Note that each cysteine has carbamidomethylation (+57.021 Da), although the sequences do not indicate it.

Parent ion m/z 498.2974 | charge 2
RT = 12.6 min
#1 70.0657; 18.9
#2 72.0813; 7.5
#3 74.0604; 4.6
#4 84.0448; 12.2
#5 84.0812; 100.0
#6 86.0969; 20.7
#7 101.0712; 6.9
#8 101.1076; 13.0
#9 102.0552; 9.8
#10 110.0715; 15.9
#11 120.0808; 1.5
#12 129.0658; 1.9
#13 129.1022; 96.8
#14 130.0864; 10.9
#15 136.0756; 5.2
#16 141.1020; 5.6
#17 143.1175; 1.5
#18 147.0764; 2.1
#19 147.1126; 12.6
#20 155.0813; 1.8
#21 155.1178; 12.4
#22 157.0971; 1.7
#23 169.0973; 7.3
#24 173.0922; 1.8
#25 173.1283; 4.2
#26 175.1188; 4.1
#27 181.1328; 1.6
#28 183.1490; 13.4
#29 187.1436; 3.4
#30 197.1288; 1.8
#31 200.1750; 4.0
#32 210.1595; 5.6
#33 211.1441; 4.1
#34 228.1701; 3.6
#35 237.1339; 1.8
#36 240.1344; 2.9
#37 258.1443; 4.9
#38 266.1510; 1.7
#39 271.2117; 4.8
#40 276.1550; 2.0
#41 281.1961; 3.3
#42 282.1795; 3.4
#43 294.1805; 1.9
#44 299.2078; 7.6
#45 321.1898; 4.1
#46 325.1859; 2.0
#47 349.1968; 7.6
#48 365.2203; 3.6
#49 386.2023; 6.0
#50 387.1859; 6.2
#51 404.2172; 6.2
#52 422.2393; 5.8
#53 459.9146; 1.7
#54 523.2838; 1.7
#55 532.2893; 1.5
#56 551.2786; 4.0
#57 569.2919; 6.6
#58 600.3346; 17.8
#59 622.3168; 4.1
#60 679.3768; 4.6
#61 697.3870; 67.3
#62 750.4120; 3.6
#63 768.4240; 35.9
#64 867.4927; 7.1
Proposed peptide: KVAPPVQEK, 99%
Error: -0.9 ppm | Explained intensity: 81% | Cleavages seen: 7 of 8 | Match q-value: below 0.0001 | Protein: CAP1_2 (MEDL_35363, A0A8S3SJS5) | Residues the ladder does not order: P5-V6
Ions assigned: 147.1126 = y1, 276.1550 = y2, 404.2172 = y3, 600.3346 = y5, 697.3870 = y6, 349.1968 = y6++, 768.4240 = y7, 867.4927 = y8, 228.1701 = b2, 299.2078 = b3, 129.1022 = y1-H2O, 130.0864 = y1-NH3, 258.1443 = y2-H2O, 386.2023 = y3-H2O, 387.1859 = y3-NH3, 679.3768 = y6-H2O, 750.4120 = y7-H2O, 210.1595 = b2-H2O, 211.1441 = b2-NH3, 281.1961 = b3-H2O, 282.1795 = b3-NH3, 101.1076 = a1, 200.1750 = a2, 271.2117 = a3, 141.1020 = int AP-CO, 169.0973 = int AP, 197.1288 = int PV, 266.1510 = int APP, 294.1805 = int PPV, 325.1859 = int PVQ, 365.2203 = int VAPP, 422.2393 = int PPVQ, 551.2786 = int PPVQE, 70.0657 = Imm-P, 72.0813 = Imm-V, 84.0448 = Imm-E-H2O, 84.0812 = Imm-K-NH3, 101.0712 = Imm-Q, 102.0552 = Imm-E

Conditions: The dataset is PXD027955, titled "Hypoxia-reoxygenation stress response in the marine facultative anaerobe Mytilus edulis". Sample: Mytilus edulis. Sample conditions: material: digestive gland mitochondria; extract: phosphoprotein enrichment; treatment: normoxic control. Cleaved with trypsin. Tandem mass spectra were obtained on Q Exactive.